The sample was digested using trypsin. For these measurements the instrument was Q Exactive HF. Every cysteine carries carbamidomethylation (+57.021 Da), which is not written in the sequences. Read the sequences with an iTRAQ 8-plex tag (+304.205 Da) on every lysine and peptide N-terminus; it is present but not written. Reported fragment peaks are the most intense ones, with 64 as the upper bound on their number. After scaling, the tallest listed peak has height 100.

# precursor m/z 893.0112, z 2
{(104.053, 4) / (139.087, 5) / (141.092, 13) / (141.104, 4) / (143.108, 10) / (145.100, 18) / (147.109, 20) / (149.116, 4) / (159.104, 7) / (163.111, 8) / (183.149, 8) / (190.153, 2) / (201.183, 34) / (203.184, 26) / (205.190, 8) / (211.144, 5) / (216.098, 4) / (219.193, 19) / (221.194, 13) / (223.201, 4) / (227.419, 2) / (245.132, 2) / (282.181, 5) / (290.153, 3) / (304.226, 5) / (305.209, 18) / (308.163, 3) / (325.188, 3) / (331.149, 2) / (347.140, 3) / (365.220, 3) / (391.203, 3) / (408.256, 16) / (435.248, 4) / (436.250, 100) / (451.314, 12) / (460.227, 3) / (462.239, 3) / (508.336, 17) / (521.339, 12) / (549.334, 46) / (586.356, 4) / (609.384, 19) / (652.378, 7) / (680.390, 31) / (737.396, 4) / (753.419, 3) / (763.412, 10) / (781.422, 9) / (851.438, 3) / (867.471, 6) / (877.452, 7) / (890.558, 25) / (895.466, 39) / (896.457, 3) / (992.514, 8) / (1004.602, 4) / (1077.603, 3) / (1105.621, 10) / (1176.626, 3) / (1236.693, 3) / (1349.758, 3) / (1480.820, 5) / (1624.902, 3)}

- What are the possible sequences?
  MIMTNPIATGK, probability 0.99

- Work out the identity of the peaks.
  y1	451.314
y2	508.336
y3	609.384
y6	890.558
y7	1004.602
y9	1236.693
y10	1349.758
b1	436.250
b2	549.334
b4	781.422
b5	895.466
b6	992.514
b8	1176.626
b4-H2O	763.412
b5-H2O	877.452
a1	408.256
a2	521.339
a3	652.378
a5	867.471
int PI-CO	183.149
int PI	211.144
int TN	216.098
int IM	245.132
int PIA	282.181
int NPI	325.188
int MTN	347.140
M immonium	104.053
whole tag	305.209

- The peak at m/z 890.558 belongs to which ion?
  For m/z 890.558, the assignment is y6: the last 6 residues (PIATGK), charge 1+.

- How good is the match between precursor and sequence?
  The calculated m/z is 893.0148, so the error is -4.0 ppm.

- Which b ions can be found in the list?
  b1, b2, b4, b5, b6 and b8.